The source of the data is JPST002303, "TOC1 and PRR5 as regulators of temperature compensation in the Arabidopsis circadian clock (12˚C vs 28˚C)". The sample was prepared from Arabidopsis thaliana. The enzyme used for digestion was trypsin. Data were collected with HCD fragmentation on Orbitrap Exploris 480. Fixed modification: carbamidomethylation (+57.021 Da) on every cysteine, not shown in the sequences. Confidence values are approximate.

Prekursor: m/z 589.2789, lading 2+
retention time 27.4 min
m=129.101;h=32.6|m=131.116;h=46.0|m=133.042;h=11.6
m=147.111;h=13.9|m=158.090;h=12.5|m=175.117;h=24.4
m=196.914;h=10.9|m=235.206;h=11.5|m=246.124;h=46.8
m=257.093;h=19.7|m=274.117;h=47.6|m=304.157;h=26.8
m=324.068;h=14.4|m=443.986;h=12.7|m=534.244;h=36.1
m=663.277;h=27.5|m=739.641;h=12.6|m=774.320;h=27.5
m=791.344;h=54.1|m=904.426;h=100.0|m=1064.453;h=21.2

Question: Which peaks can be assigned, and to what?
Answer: 175.117 y1, 304.157 y2, 534.244 y4, 791.344 y6, 904.426 y7, 1064.453 y8, 274.117 b2, 158.090 y1-NH3, 774.320 y6-NH3, 246.124 a2, 133.042 immonium C(cam)

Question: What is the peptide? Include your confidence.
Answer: LCLQETEER (near certain, 99%)

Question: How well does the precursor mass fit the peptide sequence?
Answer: Theoretical m/z = 589.2795, thus error = -1.1 ppm.

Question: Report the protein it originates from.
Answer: Protein OBERON 3 (OBE3, Q94B71), residues 681 to 689.

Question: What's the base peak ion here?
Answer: m/z 904.426 corresponds to y7, i.e. the last 7 residues (LQETEER), charge 1+.